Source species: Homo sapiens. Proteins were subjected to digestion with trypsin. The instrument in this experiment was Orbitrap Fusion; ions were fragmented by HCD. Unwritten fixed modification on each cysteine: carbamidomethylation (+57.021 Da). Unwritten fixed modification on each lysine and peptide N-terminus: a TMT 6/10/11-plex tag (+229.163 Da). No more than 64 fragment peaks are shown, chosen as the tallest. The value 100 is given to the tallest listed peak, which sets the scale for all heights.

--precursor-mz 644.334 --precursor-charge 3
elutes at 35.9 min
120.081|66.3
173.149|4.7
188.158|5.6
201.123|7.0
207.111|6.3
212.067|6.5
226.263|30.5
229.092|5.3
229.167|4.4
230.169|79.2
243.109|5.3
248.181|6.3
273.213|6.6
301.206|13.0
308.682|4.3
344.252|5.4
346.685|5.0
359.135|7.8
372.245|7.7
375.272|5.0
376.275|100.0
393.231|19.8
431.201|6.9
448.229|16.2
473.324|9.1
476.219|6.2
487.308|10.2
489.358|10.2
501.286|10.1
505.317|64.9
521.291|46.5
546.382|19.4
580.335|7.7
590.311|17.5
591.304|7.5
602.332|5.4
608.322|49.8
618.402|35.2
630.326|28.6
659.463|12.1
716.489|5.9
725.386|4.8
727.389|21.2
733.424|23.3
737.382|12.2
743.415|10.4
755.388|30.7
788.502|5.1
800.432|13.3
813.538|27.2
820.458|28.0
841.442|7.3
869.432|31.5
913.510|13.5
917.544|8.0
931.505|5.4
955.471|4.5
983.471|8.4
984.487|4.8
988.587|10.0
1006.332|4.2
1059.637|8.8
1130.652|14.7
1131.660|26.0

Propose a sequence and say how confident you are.
YQSFNNQSDLEK (confidence 99%)

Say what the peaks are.
y1 = 376.28, y2 = 505.32, y3 = 618.40, y4 = 733.42, y5 = 820.46, b1 = 393.23, b2 = 521.29, b3 = 608.32, b4 = 755.39, b5 = 869.43, b6 = 983.47, y2-H2O = 487.31, b3-H2O = 590.31, b4-H2O = 737.38, a4 = 727.39, a5 = 841.44, int NN = 229.09, int NQ = 243.11, Imm-F = 120.08, cleaved tag = 230.17

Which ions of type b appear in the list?
b1, b2, b3, b4, b5 and b6.